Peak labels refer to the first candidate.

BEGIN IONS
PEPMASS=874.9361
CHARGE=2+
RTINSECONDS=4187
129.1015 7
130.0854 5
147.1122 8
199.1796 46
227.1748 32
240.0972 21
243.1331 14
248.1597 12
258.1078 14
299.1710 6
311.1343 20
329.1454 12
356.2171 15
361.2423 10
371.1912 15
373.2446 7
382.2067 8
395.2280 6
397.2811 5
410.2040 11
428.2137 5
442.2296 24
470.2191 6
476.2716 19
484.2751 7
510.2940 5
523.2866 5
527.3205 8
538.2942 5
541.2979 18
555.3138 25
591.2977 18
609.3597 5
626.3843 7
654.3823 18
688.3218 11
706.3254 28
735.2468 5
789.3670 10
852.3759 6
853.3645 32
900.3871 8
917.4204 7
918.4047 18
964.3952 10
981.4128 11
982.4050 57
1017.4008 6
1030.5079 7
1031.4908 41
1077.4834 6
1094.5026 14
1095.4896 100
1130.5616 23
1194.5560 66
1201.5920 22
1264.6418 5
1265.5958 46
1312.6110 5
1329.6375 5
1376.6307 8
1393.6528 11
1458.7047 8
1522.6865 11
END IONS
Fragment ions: 1095.4896 (y9), 1194.5560 (y10), 982.4050 (y8), 199.1796 (a2), 1265.5958 (y11), 1031.4908 (y9-CH4SO), 853.3645 (y7), 227.1748 (b2), 706.3254 (y6), 555.3138 (b5), 442.2296 (int LEQA), 1130.5616 (y10-CH4SO), 1201.5920 (y11-CH4SO), 240.0972 (int EQ-H2O), 311.1343 (int EQA-H2O), 476.2716 (y4), 654.3823 (b6), 591.2977 (y5), 918.4047 (y8-CH4SO), 371.1912 (int LEQ), 356.2171 (b3), 258.1078 (int EQ), 243.1331 (int LE), 329.1454 (int EQA), 248.1597 (y2), 1522.6865 (y13), 1393.6528 (y12), 688.3218 (y6-H2O), 361.2423 (y3), 964.3952 (y8-H2O), 789.3670 (y7-CH4SO), 527.3205 (a5), 1458.7047 (y13-CH4SO), 147.1122 (y1), 1376.6307 (y12-NH3), 129.1015 (y1-H2O), 626.3843 (a6), 484.2751 (b4), 299.1710 (int QAV), 1077.4834 (y9-H2O), 538.2942 (b5-NH3), 428.2137 (int EQAV), 130.0854 (y1-NH3)
Possible peptides:
1. ILEQAVLEM[+15.9949]N[+0.9840]DDLTK, probability 0.99
Modified residues: oxidation on M9 and deamidation on N10; Elemental formula: C74H125N17O29S; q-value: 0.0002; Protein match: Membrane-associated protein VIPP1, chloroplastic (VIPP1, Q03943); Species: Pisum sativum; Observed mass: 1747.858 Da; Residues the ladder does not order: none

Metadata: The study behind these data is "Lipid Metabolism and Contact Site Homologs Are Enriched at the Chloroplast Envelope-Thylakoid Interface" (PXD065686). In terms of species, the sample is from Lathyrus oleraceus. The sample: material: chloroplast membrane fraction; extract: sucrose gradient membrane fraction, in-gel tryptic digest. The proteins had been digested by trypsin. Instrument used: Orbitrap Eclipse.